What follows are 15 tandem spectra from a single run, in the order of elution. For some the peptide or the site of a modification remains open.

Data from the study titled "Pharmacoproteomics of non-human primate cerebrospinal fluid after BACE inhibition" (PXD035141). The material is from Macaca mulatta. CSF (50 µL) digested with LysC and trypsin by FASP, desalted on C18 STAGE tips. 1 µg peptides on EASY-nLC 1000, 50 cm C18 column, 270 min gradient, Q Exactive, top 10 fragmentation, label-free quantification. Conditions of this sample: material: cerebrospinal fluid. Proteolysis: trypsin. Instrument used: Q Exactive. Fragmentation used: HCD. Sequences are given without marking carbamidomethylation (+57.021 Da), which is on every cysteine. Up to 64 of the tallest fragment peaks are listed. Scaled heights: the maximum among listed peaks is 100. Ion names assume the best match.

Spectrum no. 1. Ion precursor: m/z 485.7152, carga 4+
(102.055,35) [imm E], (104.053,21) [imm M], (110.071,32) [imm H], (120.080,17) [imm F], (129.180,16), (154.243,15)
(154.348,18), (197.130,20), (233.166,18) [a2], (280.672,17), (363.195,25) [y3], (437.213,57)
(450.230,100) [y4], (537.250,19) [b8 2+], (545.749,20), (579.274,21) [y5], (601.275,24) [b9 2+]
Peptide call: FLHQERM(+15.99)DQCESSTR
Confidence: 0.90
Next best: none found

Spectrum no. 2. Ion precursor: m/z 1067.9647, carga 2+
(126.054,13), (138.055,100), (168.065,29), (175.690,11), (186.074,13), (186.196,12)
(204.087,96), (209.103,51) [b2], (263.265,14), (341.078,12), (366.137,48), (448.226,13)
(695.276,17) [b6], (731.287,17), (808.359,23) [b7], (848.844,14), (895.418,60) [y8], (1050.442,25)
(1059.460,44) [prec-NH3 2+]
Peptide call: AHENENIDTSEPGEHQEAK
Confidence: 0.60
Next best: none found

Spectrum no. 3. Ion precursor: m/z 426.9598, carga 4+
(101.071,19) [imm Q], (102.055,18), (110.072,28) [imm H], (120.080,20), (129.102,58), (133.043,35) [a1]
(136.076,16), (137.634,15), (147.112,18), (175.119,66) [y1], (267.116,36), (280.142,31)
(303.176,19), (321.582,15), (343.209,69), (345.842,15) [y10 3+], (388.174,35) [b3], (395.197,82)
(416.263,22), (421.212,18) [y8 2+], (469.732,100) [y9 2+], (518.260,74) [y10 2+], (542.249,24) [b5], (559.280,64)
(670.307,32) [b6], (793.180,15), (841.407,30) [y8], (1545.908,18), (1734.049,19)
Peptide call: CRAPGQPPGAALCHGR
Confidence: 0.90
Next best: none found
Protein's organism: Macaca mulatta

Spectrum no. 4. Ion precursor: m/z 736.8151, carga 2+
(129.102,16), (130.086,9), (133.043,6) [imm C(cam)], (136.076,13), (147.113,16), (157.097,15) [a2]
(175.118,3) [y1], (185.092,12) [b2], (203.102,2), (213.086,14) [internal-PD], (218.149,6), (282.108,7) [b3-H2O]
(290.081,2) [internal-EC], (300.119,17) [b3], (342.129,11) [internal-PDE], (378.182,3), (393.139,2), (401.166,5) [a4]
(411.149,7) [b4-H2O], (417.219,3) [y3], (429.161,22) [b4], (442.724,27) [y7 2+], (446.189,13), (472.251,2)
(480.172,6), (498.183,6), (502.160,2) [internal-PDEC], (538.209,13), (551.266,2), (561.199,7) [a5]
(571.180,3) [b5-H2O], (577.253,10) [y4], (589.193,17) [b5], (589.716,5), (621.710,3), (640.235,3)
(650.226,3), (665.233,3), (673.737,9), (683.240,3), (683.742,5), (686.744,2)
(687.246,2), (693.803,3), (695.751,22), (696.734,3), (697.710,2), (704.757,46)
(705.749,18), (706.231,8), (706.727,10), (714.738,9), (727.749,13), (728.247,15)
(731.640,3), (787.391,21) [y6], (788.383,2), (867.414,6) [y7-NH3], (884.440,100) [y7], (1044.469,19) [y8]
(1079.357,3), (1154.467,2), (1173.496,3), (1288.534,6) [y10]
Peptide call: SPDECPPLCNQR
Confidence: 0.99
Next best: none found

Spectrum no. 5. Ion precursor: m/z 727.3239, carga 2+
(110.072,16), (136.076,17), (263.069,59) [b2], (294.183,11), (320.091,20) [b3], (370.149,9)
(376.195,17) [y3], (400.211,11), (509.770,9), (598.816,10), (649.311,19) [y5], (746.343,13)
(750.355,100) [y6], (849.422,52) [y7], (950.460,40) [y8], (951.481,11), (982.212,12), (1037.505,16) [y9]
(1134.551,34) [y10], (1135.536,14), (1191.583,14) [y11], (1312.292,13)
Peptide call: M(+15.99)DGPSTVTCINSR
Confidence: 0.99
Next best: none found

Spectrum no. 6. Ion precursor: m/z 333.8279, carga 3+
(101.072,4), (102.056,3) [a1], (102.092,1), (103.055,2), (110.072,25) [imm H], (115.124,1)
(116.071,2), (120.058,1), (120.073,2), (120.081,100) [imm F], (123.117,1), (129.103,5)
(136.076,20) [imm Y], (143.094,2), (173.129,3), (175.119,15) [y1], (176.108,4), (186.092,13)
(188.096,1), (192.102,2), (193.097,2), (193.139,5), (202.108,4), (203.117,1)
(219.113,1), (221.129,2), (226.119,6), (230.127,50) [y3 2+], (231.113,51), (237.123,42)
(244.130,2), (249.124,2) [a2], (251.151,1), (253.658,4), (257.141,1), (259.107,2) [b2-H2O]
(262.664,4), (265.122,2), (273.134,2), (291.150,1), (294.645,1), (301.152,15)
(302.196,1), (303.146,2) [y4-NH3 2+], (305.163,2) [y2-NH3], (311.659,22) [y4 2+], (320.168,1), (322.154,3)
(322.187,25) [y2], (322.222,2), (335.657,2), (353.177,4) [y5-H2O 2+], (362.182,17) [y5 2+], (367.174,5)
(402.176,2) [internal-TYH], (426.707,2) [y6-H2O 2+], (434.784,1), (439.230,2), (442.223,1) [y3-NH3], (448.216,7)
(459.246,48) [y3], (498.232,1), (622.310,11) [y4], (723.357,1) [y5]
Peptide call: EFTYHFR
Confidence: 0.99
Next best: none found

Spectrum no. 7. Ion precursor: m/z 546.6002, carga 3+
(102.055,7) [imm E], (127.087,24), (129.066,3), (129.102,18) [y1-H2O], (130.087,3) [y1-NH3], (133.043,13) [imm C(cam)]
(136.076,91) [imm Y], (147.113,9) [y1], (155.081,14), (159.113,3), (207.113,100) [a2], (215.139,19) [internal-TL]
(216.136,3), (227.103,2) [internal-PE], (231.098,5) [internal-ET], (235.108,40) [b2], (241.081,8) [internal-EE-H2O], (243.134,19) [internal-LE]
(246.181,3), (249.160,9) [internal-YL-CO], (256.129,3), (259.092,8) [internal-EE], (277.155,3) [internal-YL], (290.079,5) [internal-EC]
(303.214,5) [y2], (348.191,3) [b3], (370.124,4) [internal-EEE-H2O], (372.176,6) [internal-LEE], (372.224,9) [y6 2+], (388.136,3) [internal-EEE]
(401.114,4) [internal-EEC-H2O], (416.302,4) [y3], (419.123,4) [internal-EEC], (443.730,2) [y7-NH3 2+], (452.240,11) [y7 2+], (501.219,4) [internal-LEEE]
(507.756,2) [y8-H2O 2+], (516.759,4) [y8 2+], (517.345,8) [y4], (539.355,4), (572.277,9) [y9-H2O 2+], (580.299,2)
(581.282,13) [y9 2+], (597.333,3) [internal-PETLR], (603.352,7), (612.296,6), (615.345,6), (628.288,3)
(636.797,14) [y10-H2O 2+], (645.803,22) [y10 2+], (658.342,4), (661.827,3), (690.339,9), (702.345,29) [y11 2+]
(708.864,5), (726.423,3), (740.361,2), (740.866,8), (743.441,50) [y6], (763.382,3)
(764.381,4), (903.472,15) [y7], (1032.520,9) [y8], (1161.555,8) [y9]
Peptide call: AYLEEECPETLRK
Confidence: 0.99
Next best: none found

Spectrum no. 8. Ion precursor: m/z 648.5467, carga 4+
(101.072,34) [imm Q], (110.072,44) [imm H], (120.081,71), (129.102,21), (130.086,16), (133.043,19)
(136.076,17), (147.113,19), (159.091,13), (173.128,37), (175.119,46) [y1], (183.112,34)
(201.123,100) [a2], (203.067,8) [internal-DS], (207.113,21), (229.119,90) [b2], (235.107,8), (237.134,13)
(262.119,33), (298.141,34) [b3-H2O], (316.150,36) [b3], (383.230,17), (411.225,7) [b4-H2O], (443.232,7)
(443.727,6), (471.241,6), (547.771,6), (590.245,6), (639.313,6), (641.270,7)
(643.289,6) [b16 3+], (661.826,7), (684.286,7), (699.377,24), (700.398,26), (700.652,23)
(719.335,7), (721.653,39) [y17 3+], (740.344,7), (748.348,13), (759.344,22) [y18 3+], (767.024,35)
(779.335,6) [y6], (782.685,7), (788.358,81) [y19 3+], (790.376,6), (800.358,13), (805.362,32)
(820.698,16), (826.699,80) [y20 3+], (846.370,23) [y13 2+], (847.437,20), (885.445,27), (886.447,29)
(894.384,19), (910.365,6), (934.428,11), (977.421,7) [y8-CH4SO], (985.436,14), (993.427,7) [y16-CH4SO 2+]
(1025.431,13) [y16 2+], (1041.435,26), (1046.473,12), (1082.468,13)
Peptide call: IDSLLENDRQQTHMMDVM(+15.99)QDR
Confidence: 0.85
Next best: IDSLLENDRQQTHM(+15.99)MDVMQDR, 0.10
Too few site-determining ions to place the modification firmly.
Protein's organism: Macaca mulatta

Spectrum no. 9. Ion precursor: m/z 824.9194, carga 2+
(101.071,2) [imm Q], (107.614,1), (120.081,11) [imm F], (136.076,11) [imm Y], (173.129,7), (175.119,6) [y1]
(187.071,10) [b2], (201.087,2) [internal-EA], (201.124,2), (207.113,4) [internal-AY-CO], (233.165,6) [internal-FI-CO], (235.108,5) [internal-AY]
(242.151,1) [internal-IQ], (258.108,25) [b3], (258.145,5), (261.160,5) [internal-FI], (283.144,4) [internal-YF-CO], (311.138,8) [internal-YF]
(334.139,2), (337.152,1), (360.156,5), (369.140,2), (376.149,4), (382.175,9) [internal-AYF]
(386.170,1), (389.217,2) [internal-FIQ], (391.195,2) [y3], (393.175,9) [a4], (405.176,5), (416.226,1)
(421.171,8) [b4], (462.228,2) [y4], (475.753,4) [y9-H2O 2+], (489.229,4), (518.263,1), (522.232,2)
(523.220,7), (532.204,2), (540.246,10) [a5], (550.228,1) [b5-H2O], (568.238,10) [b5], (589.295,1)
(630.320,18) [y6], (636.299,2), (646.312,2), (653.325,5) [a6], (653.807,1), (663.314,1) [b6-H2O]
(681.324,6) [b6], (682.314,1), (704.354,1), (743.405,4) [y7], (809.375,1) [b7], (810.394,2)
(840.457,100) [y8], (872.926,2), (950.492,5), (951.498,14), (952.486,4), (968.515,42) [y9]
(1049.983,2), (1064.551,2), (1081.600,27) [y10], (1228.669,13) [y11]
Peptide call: GEAYFIQPLPAASER
Confidence: 0.99
Next best: none found
Protein's organism: Macaca mulatta

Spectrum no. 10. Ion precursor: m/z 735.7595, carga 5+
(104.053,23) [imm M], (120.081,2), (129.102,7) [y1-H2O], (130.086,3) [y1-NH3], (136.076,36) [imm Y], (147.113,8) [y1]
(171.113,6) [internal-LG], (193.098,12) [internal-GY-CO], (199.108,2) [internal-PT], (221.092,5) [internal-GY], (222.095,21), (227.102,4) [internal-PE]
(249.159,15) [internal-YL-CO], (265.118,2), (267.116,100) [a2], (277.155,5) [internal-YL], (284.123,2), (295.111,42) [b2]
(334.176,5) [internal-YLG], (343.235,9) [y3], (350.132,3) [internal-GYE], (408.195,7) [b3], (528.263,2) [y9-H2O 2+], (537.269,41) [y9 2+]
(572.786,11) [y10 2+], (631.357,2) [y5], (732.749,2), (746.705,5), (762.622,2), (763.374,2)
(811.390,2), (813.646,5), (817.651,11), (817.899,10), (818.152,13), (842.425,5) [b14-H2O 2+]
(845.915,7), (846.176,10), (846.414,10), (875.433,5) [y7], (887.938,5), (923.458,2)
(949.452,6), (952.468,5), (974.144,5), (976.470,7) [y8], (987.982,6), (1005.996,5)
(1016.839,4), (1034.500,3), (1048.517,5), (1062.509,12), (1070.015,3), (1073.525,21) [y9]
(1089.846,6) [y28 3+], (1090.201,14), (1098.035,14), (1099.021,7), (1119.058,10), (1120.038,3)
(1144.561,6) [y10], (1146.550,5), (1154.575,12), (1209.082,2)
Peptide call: MYLGYEYITAIRNLREGTCPEAPTDECKPVK
Confidence: 0.90
Next best: none found

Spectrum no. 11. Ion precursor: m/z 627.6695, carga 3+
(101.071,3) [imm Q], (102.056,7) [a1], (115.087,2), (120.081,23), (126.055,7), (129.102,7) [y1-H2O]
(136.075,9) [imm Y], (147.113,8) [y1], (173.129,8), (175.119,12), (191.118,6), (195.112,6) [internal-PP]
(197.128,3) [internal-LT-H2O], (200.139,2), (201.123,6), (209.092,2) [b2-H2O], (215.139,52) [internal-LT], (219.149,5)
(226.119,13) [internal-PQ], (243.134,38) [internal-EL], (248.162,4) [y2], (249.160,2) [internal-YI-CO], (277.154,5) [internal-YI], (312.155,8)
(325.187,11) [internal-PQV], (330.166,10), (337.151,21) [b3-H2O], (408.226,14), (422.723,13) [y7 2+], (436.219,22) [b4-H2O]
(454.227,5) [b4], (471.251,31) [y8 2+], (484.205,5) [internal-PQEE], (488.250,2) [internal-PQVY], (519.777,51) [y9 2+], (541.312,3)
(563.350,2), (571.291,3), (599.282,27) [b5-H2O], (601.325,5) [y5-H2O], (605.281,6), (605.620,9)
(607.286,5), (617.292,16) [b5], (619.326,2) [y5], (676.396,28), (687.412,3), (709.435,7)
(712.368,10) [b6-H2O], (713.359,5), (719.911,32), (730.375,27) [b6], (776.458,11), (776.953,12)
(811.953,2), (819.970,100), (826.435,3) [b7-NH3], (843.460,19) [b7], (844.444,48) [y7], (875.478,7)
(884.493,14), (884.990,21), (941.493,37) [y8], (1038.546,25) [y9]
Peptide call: EPQVYILPPPQEELTK
Confidence: 0.99
Next best: none found

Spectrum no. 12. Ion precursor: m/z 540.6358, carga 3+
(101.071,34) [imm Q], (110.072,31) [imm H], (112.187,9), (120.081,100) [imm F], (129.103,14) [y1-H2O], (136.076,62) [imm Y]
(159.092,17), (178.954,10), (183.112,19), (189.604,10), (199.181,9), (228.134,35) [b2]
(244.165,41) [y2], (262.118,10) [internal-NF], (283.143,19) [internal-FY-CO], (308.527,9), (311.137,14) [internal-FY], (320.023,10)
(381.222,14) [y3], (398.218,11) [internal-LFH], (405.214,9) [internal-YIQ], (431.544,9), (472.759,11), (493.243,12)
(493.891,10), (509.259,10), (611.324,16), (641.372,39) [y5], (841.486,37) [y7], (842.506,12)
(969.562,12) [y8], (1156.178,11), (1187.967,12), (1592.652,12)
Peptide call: LNFYIQSLLFHPK
Confidence: 0.99
Next best: none found

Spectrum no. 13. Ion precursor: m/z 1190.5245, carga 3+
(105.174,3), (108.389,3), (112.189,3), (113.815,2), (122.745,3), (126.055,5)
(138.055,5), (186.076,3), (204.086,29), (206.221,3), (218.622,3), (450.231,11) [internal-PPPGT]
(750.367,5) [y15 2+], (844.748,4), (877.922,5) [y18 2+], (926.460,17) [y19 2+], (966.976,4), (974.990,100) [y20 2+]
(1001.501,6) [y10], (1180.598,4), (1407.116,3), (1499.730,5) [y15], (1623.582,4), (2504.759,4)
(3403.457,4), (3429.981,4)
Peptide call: DPECSWCQGACQAAPPPGTPLGACPAASCLGLGR
Confidence: 0.60
Next best: none found

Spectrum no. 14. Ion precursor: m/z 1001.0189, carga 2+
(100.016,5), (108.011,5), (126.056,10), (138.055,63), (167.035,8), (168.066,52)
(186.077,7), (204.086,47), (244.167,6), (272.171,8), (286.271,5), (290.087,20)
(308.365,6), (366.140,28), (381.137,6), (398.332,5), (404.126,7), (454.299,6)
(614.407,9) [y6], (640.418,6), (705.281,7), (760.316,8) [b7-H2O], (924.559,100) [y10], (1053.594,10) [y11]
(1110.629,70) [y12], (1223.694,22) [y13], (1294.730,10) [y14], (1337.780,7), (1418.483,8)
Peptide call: SLTEEM(+15.99)ALGEPAAAAAALLR
Confidence: 0.90
Next best: none found

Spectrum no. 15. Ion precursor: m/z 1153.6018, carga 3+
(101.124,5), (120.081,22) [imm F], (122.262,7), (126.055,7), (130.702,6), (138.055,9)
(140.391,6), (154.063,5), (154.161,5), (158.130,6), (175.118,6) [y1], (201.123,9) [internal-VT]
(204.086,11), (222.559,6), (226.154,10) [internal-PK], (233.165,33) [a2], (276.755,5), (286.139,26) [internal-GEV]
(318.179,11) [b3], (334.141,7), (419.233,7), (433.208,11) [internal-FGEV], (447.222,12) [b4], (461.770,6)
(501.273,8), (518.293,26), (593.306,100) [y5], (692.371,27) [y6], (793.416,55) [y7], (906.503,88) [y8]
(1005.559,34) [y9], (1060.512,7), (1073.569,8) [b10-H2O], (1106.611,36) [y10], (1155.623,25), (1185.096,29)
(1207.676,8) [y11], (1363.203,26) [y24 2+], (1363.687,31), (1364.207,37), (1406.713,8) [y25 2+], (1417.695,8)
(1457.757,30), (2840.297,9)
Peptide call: LFGEVTSPLFPKPYPNSFETTTVITVPTGYR
Confidence: 0.90
Next best: none found
Protein's organism: Macaca mulatta